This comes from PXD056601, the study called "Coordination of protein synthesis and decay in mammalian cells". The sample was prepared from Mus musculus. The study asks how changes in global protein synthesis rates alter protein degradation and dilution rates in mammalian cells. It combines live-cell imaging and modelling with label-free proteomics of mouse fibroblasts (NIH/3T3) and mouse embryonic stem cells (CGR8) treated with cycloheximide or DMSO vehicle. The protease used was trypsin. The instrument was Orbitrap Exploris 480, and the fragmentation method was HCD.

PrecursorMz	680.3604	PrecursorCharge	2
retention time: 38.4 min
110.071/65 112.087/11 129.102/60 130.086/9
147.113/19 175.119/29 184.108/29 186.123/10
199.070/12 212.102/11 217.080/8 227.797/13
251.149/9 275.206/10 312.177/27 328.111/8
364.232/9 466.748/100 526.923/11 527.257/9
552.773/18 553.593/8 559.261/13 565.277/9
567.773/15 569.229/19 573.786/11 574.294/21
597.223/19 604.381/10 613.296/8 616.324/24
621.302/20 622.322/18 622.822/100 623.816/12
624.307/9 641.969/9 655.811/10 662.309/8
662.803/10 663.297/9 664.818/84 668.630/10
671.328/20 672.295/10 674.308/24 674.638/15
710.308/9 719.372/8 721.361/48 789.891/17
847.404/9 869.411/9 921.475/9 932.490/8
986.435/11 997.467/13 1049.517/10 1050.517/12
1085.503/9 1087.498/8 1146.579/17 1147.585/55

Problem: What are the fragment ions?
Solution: 147.113 y1, 275.206 y2, 932.490 y8, 466.748 y8²⁺, 623.816 y12²⁺, 671.328 b7, 986.435 b10, 1085.503 b11, 129.102 y1-H2O, 130.086 y1-NH3

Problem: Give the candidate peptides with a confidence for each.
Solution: LGAGEKDAEDVKK
Assignment confidence: 0.98
Other contenders: -

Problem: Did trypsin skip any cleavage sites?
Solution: Yes, 2; the enzyme did not cut after K6 and K12.

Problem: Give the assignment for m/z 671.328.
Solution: m/z 671.328 corresponds to b7, i.e. the first 7 residues (LGAGEKD), charge 1+.